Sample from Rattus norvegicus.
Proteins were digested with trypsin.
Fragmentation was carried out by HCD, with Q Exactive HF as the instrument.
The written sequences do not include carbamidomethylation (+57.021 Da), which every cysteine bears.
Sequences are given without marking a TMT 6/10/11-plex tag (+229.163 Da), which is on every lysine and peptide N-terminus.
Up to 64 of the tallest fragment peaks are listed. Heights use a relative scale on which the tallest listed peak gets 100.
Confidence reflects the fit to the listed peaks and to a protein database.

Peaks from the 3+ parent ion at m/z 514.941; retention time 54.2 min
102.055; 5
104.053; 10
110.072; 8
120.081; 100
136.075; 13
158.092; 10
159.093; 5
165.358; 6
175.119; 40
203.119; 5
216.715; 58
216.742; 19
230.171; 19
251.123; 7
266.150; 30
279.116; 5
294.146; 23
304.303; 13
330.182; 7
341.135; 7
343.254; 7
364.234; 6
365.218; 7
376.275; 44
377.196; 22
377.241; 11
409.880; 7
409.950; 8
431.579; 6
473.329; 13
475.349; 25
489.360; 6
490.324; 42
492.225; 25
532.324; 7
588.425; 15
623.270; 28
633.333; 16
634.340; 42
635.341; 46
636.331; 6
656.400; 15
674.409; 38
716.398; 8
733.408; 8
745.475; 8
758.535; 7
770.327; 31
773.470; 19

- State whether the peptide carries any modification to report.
  Modifications to report: none.

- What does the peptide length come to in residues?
  The peptide is 11 residues long.

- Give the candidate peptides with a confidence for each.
  FLPSVFMDAMR [firm]

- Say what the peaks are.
  y1+ +R (175.119); y3+ +AM (377.196); y4+ +D (492.225); y5+ +M (623.270); y6+ +F (770.327); b1+ +F (377.241); b2+ +L (490.324); b4+ +PS (674.409); b5+ +V (773.470); y1-NH3+ (158.092); b4-H2O+ (656.400); int. FM-CO (251.123); int. FM (279.116); immonium M (104.053); immonium F (120.081); whole tag (230.171)

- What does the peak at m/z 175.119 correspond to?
  The signal at m/z 175.119 corresponds to y1+, namely the last residue (R), charge 1+.